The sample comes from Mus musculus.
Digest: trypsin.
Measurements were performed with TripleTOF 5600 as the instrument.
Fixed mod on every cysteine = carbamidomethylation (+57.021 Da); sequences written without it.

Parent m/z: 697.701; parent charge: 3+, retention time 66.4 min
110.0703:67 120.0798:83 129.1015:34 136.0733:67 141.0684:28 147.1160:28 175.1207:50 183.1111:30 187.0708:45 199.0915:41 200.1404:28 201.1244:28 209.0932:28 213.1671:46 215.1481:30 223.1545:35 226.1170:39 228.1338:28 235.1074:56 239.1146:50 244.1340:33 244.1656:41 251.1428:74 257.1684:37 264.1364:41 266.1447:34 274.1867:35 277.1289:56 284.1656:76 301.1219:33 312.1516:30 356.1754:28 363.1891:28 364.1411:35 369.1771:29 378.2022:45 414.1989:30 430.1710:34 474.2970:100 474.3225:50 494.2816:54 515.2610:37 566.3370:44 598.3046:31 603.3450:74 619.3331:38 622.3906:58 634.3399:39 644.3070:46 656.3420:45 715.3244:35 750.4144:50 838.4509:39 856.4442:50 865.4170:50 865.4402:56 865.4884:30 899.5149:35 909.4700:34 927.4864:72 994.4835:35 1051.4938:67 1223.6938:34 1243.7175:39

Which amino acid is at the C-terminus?
Arginine, i.e. R.

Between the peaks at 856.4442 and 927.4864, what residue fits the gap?
The interval measures 71.0422 and matches alanine (A), residue mass 71.0371.

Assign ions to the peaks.
y(1) +R	175.1207
y(2) +V	274.1867
y(4) +SL	474.2970
y(5) +E	603.3450
y(6) +F	750.4144
y(7) +D	865.4402
y(8) +E	994.4835
y(9) +G	1051.4938
b(7)	856.4442
b(8) +A	927.4864
b(7)-H2O	838.4509
b(8)-H2O	909.4700
internal LHTY	515.2610
immonium H	110.0703
immonium F	120.0798
immonium Y	136.0733

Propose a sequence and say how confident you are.
1) LVLHTYEALGEDFESLVR | very high